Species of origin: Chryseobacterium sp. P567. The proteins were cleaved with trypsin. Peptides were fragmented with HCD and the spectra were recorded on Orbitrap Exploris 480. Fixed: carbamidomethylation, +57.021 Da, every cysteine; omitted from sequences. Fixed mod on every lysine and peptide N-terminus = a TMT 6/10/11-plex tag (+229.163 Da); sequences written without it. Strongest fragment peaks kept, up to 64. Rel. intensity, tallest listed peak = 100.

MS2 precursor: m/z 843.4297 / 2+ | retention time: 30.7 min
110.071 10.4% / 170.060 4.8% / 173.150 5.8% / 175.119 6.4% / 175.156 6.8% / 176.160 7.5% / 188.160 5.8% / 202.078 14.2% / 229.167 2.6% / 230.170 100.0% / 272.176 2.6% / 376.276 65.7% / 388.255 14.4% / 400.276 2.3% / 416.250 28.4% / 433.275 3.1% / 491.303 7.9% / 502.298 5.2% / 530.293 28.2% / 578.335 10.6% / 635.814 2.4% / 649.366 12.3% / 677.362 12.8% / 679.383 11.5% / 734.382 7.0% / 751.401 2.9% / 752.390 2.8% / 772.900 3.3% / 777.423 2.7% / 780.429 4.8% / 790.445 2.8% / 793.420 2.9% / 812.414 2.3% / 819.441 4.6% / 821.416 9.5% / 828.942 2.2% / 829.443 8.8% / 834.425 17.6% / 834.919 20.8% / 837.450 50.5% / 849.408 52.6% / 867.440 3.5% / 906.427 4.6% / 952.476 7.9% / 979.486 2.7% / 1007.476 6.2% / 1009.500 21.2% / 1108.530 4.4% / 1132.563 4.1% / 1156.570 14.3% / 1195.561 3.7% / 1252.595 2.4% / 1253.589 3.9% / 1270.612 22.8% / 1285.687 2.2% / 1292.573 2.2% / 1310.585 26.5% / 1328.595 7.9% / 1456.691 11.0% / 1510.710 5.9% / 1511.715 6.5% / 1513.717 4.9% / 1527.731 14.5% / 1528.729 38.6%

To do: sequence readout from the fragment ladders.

The precursor is at m/z 843.4297, its charge is 2+, and its neutral mass is 1684.845 Da.

From the C-terminus, the y series, with water plus one proton (19.018) as its origin:
y1 376.276: +357.258 = K(+229.16)
y2 491.303: +115.027 = D
y3 578.335: +87.032 = S
y4 679.383: +101.048 = T
y5 780.429: +101.046 = T
y6 837.450: +57.021 = G
y7 952.476: +115.026 = D
y8 1009.500: +57.024 = G
y9 1156.570: +147.070 = F
y10 1270.612: +114.042 = N
What remains between the final y ion and the whole peptide (MH+)? 415.24 = W with the terminal +229.16

b-ion ladder, read starting at the N-terminus, from a single proton (1.007):
b1 416.250: +415.243 = W with the terminal +229.16
b2 530.293: +114.043 = N
b3 677.362: +147.069 = F
b4 734.382: +57.020 = G
b5 849.408: +115.026 = D
b6 906.427: +57.019 = G
b7 1007.476: +101.049 = T
b8 1108.530: +101.054 = T
b9 1195.561: +87.031 = S
b10 1310.585: +115.024 = D
Between the last b ion and the whole peptide (MH+ - H2O): 357.26 = K(+229.16)

The spectrum matches WNFGDGTTSDK, whose calculated mass is 1684.846 Da.

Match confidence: 0.99
Peak assignments: 376.28 = y1, 491.30 = y2, 578.34 = y3, 679.38 = y4, 780.43 = y5, 837.45 = y6, 952.48 = y7, 1009.50 = y8, 1156.57 = y9, 1270.61 = y10, 635.81 = y10²⁺, 416.25 = b1, 530.29 = b2, 677.36 = b3, 734.38 = b4, 849.41 = b5, 906.43 = b6, 1007.48 = b7, 1108.53 = b8, 1195.56 = b9, 1310.59 = b10, 819.44 = y6-H2O, 1252.60 = y10-H2O, 1253.59 = y10-NH3, 1292.57 = b10-H2O, 388.26 = a1, 502.30 = a2, 649.37 = a3, 821.42 = a5, 979.49 = a7, 834.43 = precursor-H2O²⁺, 834.92 = precursor-NH3²⁺, 230.17 = tag ion